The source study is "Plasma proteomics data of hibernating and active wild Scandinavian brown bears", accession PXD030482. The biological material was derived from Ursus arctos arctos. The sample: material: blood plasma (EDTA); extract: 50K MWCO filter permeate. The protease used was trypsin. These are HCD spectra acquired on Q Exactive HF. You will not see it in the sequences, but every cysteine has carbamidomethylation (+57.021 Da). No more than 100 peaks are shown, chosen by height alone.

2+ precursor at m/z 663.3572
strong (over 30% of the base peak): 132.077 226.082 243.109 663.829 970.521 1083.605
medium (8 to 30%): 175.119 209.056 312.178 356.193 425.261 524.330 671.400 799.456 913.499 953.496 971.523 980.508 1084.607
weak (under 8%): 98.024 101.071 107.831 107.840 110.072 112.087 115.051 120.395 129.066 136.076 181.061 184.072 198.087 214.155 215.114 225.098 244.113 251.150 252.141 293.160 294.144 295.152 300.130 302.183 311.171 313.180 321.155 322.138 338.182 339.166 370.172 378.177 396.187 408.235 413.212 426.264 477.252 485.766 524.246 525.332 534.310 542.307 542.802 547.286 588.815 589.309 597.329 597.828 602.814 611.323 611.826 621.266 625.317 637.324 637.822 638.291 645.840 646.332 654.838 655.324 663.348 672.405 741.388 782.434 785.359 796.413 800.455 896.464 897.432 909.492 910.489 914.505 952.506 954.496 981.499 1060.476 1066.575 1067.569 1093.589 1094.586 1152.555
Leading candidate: NQIGNQFVLHR, 0.99
Mods: none; Formula: C58H92N20O16; Error: -0.1 ppm; Share of listed intensity explained: 72%; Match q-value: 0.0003; Observed mass: 1324.700 Da; Order not fixed by the main ion series: N1-Q2
What each peak is: 101.071 -> immonium Q | 110.072 -> immonium H | 112.087 -> immonium R-NH3 | 175.119 -> y_1 | 215.114 -> a_2 | 225.098 -> b_2-H2O | 226.082 -> b_2-NH3 | 243.109 -> b_2 | 244.113 -> b_2 M+1 | 251.150 -> internal LH | 295.152 -> y_2-NH3 | 300.130 -> internal GNQ | 312.178 -> y_2 | 313.180 -> y_2 M+1 | 338.182 -> b_3-H2O | 339.166 -> b_3-NH3 | 356.193 -> b_3 | 396.187 -> b_4-NH3 | 408.235 -> y_3-NH3 | 413.212 -> b_4 | 425.261 -> y_3 | 426.264 -> y_3 M+1 | 477.252 -> y_8-NH3^2+ | 485.766 -> y_8^2+ | 524.330 -> y_4 | 525.332 -> y_4 M+1 | 542.307 -> y_9^2+ | 597.828 -> y_10-NH3^2+ | 638.291 -> b_6-NH3 | 654.838 -> precursor-NH3^2+ | 671.400 -> y_5 | 672.405 -> y_5 M+1 | 782.434 -> y_6-NH3 | 785.359 -> b_7-NH3 | 799.456 -> y_6 | 800.455 -> y_6 M+1 | 913.499 -> y_7 | 914.505 -> y_7 M+1 | 953.496 -> y_8-NH3 | 954.496 -> y_8-NH3 M+1 | 970.521 -> y_8 | 971.523 -> y_8 M+1 | 1066.575 -> y_9-NH3 | 1067.569 -> y_9-NH3 M+1 | 1083.605 -> y_9 | 1084.607 -> y_9 M+1